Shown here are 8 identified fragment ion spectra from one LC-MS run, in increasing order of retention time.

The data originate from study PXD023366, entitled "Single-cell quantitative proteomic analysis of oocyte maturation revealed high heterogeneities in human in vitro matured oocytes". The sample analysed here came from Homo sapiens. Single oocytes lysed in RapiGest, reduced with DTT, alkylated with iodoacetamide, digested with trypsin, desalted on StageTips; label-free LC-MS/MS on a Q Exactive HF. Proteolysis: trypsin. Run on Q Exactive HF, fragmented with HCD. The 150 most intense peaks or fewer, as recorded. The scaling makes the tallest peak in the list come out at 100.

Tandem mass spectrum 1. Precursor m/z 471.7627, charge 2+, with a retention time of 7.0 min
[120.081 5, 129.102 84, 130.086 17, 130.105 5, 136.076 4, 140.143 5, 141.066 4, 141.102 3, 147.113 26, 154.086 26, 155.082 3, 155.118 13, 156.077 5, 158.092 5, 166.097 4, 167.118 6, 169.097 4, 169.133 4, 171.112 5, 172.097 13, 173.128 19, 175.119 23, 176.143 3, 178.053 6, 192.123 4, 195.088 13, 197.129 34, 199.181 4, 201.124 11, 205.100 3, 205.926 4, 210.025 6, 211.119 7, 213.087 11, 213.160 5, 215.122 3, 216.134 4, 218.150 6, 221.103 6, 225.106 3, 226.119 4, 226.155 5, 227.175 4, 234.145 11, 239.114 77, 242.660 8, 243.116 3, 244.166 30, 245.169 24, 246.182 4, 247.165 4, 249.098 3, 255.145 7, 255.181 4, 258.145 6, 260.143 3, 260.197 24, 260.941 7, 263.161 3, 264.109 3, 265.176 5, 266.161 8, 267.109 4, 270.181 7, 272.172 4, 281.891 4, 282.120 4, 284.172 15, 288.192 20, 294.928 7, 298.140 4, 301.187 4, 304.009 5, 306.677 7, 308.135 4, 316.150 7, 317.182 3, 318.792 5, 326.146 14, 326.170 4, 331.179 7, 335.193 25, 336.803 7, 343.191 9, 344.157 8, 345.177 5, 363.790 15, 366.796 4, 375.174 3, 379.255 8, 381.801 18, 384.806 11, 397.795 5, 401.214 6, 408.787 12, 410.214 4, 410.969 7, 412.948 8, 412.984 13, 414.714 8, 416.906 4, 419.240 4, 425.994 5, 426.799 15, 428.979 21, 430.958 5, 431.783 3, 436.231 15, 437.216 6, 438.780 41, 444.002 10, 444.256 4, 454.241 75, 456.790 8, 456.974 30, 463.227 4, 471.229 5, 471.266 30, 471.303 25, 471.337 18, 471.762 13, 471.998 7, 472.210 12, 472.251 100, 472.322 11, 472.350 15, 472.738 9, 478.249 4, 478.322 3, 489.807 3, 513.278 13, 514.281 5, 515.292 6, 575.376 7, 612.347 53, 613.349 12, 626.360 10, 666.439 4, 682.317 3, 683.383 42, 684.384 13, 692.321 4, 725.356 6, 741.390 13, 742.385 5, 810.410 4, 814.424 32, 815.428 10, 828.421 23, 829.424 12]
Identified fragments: 175.119 = y1; 272.172 = y2; 444.256 = y4; 515.292 = y5; 612.347 = y6; 306.677 = y6++; 683.383 = y7; 814.424 = y8; 260.143 = b2; 331.179 = b3; 158.092 = y1-NH3; 255.145 = y2-NH3; 243.116 = b2-NH3; 471.762 = p++; 613.349 = y6 isotope; 684.384 = y7 isotope; 815.428 = y8 isotope
Rank 1: KMAPATAPR
Estimated probability: 0.90
Probably co-isolated: LSDLTQHK [z=2] - 147.113 = y1; 201.124 = b2; 284.172 = y2; 316.150 = b3; 513.278 = y4; 626.360 = y5; 741.390 = y6; 828.421 = y7

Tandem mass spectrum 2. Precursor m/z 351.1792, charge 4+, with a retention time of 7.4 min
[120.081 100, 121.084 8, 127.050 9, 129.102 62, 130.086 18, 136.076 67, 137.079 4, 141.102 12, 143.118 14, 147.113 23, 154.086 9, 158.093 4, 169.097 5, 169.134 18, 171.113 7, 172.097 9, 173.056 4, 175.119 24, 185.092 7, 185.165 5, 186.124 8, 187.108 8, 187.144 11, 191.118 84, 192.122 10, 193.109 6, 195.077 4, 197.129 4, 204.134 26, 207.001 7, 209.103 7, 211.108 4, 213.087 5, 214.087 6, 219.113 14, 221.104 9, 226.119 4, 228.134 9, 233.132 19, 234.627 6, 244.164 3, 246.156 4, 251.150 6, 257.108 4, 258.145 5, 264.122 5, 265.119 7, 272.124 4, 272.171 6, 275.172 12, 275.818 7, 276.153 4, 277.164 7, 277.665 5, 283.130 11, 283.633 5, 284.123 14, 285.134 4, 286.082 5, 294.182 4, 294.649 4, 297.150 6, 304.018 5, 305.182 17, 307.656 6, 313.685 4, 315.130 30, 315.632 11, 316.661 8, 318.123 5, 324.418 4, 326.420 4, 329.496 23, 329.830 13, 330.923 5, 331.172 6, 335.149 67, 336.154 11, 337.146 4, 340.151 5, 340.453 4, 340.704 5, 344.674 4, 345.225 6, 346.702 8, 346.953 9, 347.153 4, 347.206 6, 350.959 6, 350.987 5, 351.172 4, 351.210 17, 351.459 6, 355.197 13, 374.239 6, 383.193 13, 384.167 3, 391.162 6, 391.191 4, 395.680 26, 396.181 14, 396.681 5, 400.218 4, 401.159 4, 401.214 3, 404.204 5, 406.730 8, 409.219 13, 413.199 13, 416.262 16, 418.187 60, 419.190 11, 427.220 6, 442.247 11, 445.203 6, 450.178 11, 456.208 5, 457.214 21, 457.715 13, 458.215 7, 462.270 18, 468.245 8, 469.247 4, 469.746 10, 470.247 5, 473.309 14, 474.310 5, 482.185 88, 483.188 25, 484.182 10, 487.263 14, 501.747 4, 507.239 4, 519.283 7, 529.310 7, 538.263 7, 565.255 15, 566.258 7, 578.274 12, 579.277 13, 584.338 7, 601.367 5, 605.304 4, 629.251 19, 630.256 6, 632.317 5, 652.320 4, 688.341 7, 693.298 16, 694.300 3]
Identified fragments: 147.113 = y1; 204.134 = y2; 305.182 = y3; 468.245 = y4; 234.627 = y4++; 605.304 = y5; 445.203 = y7++; 501.747 = y8++; 186.124 = b2; 400.218 = b4; 129.102 = y1-H2O; 130.086 = y1-NH3; 187.108 = y2-NH3; 688.341 = y6-CH4SO; 469.746 = y8-CH4SO++; 169.097 = b2-NH3; 284.123 = b3-NH3; 383.193 = b4-NH3; 136.076 = imm. Y; 137.079 = imm. Y isotope; 469.247 = y4 isotope; 470.247 = y8-CH4SO++ isotope
Rank 1: KGDVLHM[+15.9949]HYTGK
Estimated probability: 0.99

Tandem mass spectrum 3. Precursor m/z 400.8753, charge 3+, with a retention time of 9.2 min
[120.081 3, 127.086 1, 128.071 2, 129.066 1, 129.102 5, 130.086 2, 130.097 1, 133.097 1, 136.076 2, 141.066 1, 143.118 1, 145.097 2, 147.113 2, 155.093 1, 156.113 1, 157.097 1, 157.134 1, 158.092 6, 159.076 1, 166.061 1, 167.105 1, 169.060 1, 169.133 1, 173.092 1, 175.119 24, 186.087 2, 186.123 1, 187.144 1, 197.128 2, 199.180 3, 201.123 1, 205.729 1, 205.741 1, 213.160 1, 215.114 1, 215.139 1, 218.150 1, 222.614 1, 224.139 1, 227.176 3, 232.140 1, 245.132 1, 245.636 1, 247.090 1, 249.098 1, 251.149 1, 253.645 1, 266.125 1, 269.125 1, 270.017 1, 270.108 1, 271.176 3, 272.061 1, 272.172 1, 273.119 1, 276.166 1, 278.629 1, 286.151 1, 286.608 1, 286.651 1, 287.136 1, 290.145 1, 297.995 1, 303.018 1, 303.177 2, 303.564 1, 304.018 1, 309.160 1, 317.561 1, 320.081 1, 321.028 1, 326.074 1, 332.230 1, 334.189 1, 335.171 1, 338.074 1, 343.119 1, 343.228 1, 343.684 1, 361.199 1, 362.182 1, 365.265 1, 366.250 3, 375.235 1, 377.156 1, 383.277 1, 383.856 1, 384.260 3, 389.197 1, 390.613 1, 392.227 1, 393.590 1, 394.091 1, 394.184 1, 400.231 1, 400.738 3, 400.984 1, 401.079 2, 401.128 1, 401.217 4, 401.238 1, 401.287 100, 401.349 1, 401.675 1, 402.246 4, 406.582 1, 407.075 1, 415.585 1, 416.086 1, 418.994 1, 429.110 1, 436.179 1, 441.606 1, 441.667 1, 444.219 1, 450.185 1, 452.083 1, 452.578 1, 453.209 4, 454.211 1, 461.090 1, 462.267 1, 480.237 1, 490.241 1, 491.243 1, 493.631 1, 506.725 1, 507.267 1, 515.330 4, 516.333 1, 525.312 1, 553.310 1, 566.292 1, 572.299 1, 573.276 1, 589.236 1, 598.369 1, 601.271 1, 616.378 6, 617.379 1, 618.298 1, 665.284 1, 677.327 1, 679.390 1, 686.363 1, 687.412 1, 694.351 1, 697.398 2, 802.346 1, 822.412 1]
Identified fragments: 175.119 = y1; 290.145 = y2; 453.209 = y3; 566.292 = y4; 694.351 = y5; 822.412 = y6; 480.237 = y7++; 507.267 = b4; 158.092 = y1-NH3; 273.119 = y2-NH3; 436.179 = y3-NH3; 677.327 = y5-NH3; 224.139 = b2-H2O; 361.199 = b3-H2O; 362.182 = b3-NH3; 490.241 = b4-NH3; 245.132 = b4-H2O++; 618.298 = b5-NH3; 309.160 = b5-H2O++; 394.184 = int HQQ; 136.076 = imm. Y; 245.636 = b4-H2O++ isotope; 454.211 = y3 isotope; 491.243 = b4-NH3 isotope
Rank 1: QIHQQLYDR
Estimated probability: 0.99

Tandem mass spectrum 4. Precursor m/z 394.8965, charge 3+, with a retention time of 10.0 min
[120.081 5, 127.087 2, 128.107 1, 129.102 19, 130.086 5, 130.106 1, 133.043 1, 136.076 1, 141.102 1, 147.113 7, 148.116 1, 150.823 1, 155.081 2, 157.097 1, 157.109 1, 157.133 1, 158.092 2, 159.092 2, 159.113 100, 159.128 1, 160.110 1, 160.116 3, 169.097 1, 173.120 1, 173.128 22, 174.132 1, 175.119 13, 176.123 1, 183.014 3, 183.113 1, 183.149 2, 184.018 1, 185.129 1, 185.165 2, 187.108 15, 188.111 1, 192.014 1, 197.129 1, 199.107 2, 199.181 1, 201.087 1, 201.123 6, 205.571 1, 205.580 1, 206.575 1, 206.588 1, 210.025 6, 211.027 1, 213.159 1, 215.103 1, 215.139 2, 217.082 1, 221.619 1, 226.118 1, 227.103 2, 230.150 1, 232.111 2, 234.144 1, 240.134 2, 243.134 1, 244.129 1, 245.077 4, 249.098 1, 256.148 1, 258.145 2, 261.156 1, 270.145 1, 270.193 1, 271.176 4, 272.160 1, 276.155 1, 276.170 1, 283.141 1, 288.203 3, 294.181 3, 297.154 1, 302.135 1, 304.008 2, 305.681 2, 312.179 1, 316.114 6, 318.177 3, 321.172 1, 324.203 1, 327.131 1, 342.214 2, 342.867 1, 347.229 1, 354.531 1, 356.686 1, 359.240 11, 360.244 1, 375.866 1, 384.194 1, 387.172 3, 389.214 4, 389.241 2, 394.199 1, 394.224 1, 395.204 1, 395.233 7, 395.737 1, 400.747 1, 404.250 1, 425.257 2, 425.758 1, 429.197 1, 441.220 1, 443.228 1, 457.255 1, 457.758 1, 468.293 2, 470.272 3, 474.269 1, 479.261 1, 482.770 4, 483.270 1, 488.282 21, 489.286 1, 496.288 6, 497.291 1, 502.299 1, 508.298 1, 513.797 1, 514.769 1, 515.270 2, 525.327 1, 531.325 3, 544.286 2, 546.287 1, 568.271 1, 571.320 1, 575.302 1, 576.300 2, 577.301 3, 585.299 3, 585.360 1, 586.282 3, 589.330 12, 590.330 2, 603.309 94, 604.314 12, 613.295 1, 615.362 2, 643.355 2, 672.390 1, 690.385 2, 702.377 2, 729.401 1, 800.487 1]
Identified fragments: 147.113 = y1; 276.155 = y2; 389.241 = y3; 585.360 = y5; 672.390 = y6; 800.487 = y7; 400.747 = y7++; 513.797 = y9++; 342.867 = y9+++; 157.097 = b2; 256.148 = b5++; 130.086 = y1-NH3; 258.145 = y2-H2O; 129.102 = a2; 130.106 = a2 isotope; 148.116 = y1 isotope
Rank 1: GVPEKSPVLEK
Estimated probability: 0.90
Probably co-isolated: SVDEALR [z=2] - 175.119 = y1; 187.108 = b2; 288.203 = y2; 302.135 = b3; 359.240 = y3; 488.282 = y4; 603.309 = y5; 702.377 = y6

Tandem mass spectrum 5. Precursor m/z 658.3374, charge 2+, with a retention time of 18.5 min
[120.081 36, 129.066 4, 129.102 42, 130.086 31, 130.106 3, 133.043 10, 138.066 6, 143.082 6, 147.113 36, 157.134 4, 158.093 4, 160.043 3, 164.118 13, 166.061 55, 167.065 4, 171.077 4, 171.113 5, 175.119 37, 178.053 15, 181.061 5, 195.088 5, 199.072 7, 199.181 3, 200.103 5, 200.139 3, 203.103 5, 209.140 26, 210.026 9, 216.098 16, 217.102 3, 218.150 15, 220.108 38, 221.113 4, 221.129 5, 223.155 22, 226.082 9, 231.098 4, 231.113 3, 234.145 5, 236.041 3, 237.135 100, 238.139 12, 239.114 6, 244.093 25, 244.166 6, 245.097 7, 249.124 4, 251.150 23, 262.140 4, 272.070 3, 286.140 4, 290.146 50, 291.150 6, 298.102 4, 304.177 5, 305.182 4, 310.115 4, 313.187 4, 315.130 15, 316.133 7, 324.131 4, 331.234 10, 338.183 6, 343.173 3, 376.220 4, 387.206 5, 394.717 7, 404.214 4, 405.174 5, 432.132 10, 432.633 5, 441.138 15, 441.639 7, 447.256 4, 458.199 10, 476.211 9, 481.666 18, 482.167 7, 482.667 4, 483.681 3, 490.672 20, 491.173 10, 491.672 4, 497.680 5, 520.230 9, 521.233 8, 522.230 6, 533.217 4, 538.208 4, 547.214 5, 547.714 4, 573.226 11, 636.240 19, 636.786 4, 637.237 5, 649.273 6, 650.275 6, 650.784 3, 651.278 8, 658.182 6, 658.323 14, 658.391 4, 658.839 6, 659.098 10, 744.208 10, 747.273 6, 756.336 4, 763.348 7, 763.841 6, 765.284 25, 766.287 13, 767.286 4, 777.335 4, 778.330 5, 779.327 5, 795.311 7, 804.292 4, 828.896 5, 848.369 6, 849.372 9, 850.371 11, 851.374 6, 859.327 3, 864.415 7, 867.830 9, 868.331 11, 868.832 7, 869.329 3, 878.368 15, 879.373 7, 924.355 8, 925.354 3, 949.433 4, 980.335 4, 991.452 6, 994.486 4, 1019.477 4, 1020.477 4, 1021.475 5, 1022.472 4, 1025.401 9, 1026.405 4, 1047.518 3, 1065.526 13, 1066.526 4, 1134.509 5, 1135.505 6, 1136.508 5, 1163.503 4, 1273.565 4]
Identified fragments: 147.113 = y1; 234.145 = y2; 376.220 = y4; 447.256 = y5; 994.486 = y10; 1065.526 = y11; 251.150 = b2; 756.336 = b7; 129.102 = y1-H2O; 130.086 = y1-NH3; 1047.518 = y11-H2O; 304.177 = b3-H2O; 223.155 = a2; 130.106 = y1-H2O isotope; 1066.526 = y11 isotope
Rank 1: HLATSDMLAAASK
Estimated probability: 0.90

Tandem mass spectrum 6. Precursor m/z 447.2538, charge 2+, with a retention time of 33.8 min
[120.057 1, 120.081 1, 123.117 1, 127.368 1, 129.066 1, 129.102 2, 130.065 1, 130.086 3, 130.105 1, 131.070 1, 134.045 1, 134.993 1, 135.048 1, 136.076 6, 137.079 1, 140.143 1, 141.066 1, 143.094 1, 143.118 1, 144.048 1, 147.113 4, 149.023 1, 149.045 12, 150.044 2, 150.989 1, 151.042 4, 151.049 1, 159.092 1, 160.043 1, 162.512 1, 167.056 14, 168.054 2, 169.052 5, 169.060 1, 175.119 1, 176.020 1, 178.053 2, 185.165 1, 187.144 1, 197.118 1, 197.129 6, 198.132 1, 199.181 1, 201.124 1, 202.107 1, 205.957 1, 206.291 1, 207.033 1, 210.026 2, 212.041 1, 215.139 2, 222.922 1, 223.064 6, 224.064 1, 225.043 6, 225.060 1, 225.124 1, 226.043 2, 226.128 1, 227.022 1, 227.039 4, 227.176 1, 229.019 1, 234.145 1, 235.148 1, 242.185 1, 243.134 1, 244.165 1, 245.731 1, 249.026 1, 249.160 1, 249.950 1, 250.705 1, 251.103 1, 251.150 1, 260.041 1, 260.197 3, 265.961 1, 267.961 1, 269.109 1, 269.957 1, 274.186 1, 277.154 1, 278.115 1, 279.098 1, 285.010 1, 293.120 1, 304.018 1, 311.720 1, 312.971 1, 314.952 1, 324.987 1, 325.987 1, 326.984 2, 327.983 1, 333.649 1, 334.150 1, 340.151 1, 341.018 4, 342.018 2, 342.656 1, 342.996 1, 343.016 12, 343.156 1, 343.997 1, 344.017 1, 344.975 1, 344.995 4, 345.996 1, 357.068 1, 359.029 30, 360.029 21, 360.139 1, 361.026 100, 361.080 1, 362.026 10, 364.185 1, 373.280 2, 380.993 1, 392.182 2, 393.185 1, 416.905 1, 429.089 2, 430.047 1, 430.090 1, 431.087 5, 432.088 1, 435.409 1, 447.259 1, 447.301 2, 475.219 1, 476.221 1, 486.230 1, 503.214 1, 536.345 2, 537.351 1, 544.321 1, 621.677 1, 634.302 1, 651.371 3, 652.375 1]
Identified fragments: 147.113 = y1; 260.197 = y2; 373.280 = y3; 536.345 = y4; 651.371 = y5; 243.134 = b2; 129.102 = y1-H2O; 130.086 = y1-NH3; 242.185 = y2-H2O; 225.124 = b2-H2O; 340.151 = b3-H2O; 503.214 = b4-H2O; 215.139 = a2; 136.076 = imm. Y; 130.105 = y1-H2O isotope; 137.079 = imm. Y isotope; 226.128 = b2-H2O isotope; 537.351 = y4 isotope; 652.375 = y5 isotope
Rank 1: ELDYLIK
Estimated probability: 0.90

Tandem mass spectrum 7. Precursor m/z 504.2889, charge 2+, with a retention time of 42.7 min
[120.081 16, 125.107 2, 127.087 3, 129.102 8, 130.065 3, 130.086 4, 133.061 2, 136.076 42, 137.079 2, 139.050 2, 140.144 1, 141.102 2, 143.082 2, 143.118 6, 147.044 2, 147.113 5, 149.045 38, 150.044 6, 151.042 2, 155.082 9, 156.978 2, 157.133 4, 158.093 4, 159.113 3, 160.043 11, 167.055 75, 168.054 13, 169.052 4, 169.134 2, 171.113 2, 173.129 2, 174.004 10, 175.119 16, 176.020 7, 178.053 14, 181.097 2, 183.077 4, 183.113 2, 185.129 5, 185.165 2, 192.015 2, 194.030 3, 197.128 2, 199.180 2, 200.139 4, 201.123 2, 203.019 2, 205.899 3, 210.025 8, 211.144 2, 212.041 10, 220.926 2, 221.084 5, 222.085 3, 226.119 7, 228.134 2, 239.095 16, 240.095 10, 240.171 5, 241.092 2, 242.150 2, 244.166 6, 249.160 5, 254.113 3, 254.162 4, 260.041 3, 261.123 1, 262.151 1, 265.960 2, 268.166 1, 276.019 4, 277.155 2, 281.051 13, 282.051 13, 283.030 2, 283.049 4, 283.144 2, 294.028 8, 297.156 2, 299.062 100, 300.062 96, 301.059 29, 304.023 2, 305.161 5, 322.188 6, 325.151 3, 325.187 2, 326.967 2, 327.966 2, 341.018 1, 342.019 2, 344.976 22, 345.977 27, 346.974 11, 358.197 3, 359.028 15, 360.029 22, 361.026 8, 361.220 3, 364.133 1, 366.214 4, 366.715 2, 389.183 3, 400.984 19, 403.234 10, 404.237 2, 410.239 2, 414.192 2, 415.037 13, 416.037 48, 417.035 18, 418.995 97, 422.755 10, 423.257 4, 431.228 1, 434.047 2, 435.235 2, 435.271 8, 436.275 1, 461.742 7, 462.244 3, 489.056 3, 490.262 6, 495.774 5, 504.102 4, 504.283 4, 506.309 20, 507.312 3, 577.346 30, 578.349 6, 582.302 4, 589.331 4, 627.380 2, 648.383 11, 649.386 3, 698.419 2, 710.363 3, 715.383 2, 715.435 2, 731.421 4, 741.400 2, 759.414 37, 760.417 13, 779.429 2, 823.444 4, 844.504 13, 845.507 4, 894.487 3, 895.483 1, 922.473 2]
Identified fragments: 175.119 = y1; 435.235 = y3; 582.302 = y4; 710.363 = y5; 823.444 = y6; 894.487 = y7; 185.129 = b2; 158.093 = y1-NH3; 283.144 = y4-NH3++; 157.133 = a2; 495.774 = p-NH3++; 120.081 = imm. F; 136.076 = imm. Y; 137.079 = imm. Y isotope; 895.483 = y7 isotope
Rank 1: IALQFPYR
Estimated probability: 0.90

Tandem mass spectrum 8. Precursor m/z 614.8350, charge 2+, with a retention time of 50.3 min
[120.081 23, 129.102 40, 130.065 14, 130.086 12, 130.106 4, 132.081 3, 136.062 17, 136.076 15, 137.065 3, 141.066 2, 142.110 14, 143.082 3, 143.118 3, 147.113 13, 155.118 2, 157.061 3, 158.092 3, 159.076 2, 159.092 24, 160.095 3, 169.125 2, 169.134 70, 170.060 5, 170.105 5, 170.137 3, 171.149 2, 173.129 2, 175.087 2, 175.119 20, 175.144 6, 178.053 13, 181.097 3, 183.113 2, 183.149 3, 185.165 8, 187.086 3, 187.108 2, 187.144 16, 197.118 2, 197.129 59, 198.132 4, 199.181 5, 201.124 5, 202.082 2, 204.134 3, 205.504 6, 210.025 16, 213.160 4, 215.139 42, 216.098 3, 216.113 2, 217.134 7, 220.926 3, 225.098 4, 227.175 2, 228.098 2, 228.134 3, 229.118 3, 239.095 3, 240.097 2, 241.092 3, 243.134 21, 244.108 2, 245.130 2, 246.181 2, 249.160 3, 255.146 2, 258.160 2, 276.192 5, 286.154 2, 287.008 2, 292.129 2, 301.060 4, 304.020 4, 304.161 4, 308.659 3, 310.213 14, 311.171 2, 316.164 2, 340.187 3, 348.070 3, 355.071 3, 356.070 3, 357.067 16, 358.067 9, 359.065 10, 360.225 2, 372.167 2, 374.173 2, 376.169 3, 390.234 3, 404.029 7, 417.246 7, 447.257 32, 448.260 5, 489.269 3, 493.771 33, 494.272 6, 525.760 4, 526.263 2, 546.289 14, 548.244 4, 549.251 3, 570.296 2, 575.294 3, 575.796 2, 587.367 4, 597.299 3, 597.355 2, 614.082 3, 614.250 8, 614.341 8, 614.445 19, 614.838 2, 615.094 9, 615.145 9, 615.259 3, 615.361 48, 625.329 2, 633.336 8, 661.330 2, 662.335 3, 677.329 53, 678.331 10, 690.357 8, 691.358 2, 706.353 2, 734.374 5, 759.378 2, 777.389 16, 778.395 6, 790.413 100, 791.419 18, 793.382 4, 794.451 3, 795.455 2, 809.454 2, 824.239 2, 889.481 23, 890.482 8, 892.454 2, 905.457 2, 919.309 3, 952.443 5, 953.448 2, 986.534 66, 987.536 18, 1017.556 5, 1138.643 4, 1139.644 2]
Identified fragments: 175.119 = y1; 304.161 = y2; 417.246 = y3; 546.289 = y4; 677.329 = y5; 790.413 = y6; 889.481 = y7; 986.534 = y8; 493.771 = y8++; 243.134 = b2; 340.187 = b3; 158.092 = y1-NH3; 286.154 = y2-H2O; 215.139 = a2; 614.838 = p++; 310.213 = int PVI; 374.173 = int IME; 570.296 = int PVIME; 494.272 = y8++ isotope; 678.331 = y5 isotope; 791.419 = y6 isotope; 890.482 = y7 isotope; 987.536 = y8 isotope
Rank 1: LEPVIMELER
Estimated probability: 0.99